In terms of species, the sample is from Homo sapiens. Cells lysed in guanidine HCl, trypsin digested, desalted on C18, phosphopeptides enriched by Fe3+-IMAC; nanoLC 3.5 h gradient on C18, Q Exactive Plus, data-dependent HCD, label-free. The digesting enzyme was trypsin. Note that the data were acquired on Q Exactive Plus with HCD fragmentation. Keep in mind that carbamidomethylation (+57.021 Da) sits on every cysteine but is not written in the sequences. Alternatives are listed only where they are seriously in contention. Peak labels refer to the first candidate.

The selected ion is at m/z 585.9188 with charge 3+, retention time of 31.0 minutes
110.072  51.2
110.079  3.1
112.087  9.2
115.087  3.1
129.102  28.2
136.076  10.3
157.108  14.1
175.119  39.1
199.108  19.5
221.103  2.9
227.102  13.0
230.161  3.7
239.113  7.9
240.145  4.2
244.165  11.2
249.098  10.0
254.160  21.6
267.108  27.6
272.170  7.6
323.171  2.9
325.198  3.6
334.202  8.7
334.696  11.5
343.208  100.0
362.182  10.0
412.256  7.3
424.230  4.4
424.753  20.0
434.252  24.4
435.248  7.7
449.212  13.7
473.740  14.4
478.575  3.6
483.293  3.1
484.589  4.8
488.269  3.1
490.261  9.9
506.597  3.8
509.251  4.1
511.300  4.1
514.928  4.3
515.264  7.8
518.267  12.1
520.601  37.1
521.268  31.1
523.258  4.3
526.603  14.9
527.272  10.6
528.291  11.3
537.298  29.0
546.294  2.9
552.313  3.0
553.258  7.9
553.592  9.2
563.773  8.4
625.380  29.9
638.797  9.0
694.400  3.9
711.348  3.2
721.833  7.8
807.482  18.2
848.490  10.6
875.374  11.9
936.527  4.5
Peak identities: 175.119 = y1, 230.161 = y3^2+, 343.208 = y5^2+, 254.160 = b2, 157.108 = y1-H2O, 334.202 = y5-H2O^2+, 334.696 = y5-NH3^2+, 563.773 = y9-H3PO4^2+, 434.252 = b4-H3PO4, 553.258 = p-H3PO4^3+, 511.300 = internal PERK, 112.087 = immonium R-NH3, 553.592 = p-H3PO4^3+ isotope
Peptide: RPPT[Phospho]PCS[Phospho]DPERKR, 90%
PTMs: phosphorylation on T4 and phosphorylation on S7
Formula: C65H112N24O27P2S
Calculated mass: 1754.7325 Da
Error: +1.2 ppm
Explained intensity: 31%
Organism: Homo sapiens
Order not shown by the fragments: R1-P2, P3-D8, P9-E10, R11-K12